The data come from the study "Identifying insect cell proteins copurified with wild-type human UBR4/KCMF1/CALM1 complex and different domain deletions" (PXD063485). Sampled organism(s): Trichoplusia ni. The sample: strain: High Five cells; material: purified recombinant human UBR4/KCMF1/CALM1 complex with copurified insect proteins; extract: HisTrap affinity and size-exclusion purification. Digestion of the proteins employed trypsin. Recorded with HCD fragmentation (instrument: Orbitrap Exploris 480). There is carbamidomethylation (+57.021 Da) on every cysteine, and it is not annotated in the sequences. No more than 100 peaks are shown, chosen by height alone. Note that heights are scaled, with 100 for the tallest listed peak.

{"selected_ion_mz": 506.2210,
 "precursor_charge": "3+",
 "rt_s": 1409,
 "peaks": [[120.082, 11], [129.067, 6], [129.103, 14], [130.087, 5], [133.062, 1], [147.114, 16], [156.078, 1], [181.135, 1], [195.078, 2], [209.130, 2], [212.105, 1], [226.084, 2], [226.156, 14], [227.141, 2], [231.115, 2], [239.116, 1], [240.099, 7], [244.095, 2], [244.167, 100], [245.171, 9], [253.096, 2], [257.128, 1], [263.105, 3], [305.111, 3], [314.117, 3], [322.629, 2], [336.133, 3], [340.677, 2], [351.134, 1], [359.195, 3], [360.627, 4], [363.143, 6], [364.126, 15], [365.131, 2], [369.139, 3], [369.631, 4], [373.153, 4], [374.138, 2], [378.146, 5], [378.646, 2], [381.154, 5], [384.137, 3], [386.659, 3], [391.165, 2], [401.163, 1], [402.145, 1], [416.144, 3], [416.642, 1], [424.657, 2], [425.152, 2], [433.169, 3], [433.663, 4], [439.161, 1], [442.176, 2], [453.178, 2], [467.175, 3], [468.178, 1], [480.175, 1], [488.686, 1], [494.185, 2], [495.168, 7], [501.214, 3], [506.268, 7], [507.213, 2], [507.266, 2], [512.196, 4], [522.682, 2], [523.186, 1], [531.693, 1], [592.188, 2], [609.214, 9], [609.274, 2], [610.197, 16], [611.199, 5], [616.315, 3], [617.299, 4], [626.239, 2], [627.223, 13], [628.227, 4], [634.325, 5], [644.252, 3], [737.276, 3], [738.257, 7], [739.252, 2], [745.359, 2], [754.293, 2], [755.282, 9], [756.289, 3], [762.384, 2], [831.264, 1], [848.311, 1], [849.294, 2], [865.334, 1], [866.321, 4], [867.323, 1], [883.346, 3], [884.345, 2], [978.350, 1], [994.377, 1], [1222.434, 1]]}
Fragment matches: y1 (147.11), y2 (244.17), y3 (359.20), y5 (634.33), y6 (762.38), b2 (244.10), b3 (381.15), b4 (512.20), b5 (627.22), b5(2+) (314.12), b6 (755.28), b6(2+) (378.15), b7 (883.35), b7(2+) (442.18), y1-H2O (129.10), y1-NH3 (130.09), y2-H2O (226.16), y2-NH3 (227.14), y5-H2O (616.32), y5-NH3 (617.30), y6-NH3 (745.36), b2-H2O (226.08), b3-H2O (363.14), b3-NH3 (364.13), b4-H2O (494.19), b4-NH3 (495.17), b5-H2O (609.21), b5-NH3 (610.20), b5-H2O(2+) (305.11), b6-H2O (737.28), b6-NH3 (738.26), b6-H2O(2+) (369.14), b6-NH3(2+) (369.63), b7-H2O (865.33), b7-NH3 (866.32), b7-H2O(2+) (433.17), b7-NH3(2+) (433.66), b8-NH3 (994.38), internal DH (253.10), internal QQ (257.13), internal FD (263.11), internal DHM (384.14), internal QFD (391.17), imm. F (120.08), y2 isotope (245.17), b3-NH3 isotope (365.13), b6(2+) isotope (378.65), b5-NH3 isotope (611.20), b5 isotope (628.23), b6 isotope (756.29), b7-NH3 isotope (867.32), b7 isotope (884.35)
Match: QDHMDQQQFDPK
Posterior probability: 99%
Mods: none
Elemental formula: C63H93N19O23S
Monoisotopic mass: 1515.6412 Da
Backbone bonds with an ion: 9 of 11
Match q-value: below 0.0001
Taxon: Trichoplusia ni
Order taken from the database: Q1-D2, Q8-F9